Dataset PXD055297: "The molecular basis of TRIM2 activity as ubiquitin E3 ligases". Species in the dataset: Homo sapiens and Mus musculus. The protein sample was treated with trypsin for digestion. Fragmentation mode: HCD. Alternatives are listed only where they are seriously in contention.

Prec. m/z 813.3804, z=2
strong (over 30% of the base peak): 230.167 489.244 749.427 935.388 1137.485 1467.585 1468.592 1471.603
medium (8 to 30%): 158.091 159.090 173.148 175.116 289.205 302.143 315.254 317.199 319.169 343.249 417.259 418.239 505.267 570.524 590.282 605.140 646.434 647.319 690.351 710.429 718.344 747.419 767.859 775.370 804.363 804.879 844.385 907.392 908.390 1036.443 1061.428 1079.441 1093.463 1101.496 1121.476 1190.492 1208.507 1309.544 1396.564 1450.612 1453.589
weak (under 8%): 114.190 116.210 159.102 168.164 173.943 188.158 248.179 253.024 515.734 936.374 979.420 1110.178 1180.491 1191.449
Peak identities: 230.167 -> intact tag, 489.244 -> b3, 1137.485 -> y11, 935.388 -> b8, 159.090 -> imm W, 175.116 -> y1, 804.363 -> prec-H2O++, 718.344 -> b6, 908.390 -> y8, 1208.507 -> b10, 289.205 -> a1, 302.143 -> y3-NH3, 775.370 -> b7, 1190.492 -> b10-H2O, 158.091 -> y1-NH3, 1036.443 -> y10, 647.319 -> b5, 505.267 -> y5, 690.351 -> a6, 319.169 -> y3, 1309.544 -> y13, 1121.476 -> b9, 418.239 -> y4, 317.199 -> b1, 979.420 -> y9
Interpretation: (+229.16)-SGDTGAGC(+57.02)WSVSGR (prob. 99%)
Mods: a TMT 6/10/11-plex tag on the N-terminus and carbamidomethylation on C8
Elemental formula: C63[13C]4H105N20[15N]O24S
Monoisotopic mass: 1624.7467 Da
Precursor mass error: -0.3 ppm
Matched intensity: 51%
Bonds covered: 11 of 13
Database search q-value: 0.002
Measured neutral mass: 1624.746 Da
Specificity: one end was not made by the enzyme
Order not shown by the fragments: G2-D3, S12-G13